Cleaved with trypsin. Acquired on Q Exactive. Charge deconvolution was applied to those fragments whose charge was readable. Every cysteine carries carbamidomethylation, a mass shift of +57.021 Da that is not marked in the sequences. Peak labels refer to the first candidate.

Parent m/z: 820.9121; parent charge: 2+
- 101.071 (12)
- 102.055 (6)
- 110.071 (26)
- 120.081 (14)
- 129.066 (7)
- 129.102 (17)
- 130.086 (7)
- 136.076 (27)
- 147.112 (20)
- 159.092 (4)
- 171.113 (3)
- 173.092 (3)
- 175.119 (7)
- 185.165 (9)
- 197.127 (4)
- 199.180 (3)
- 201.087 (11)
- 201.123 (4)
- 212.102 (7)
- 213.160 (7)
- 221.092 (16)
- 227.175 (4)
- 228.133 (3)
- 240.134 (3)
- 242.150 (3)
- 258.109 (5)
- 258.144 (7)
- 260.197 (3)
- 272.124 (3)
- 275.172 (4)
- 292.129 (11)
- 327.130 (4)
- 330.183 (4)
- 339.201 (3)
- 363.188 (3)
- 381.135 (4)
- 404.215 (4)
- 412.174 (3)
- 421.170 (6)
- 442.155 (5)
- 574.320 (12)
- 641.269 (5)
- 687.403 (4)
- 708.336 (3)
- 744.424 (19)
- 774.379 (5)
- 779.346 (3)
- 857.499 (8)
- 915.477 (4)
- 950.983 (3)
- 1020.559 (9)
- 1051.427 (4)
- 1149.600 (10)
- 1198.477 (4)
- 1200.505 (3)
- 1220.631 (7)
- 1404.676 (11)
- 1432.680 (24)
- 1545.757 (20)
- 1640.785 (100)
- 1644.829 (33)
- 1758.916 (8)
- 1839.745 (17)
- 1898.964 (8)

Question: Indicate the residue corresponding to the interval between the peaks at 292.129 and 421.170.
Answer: Peak-to-peak difference 129.041; matches glutamate (E), residue mass 129.043.

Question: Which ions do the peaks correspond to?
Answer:
147.112: y_1 +K
275.172: y_2 +Q
404.215: y_3 +E
574.320: y_5 +GL
687.403: y_6 +I
744.424: y_7 +G
857.499: y_8 +L
1020.559: y_9 +Y
1149.600: y_10 +E
1220.631: y_11 +A
221.092: b_2 +YG
292.129: b_3 +A
421.170: b_4 +E
129.102: y_1-H2O
130.086: y_1-NH3
258.144: y_2-NH3
228.133: GIG internal
258.109: GAE internal
272.124: AEA internal
101.071: imm Q
102.055: imm E
136.076: imm Y

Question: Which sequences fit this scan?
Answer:
1. YGAEAEYLGIGLEQK | near certain, 99%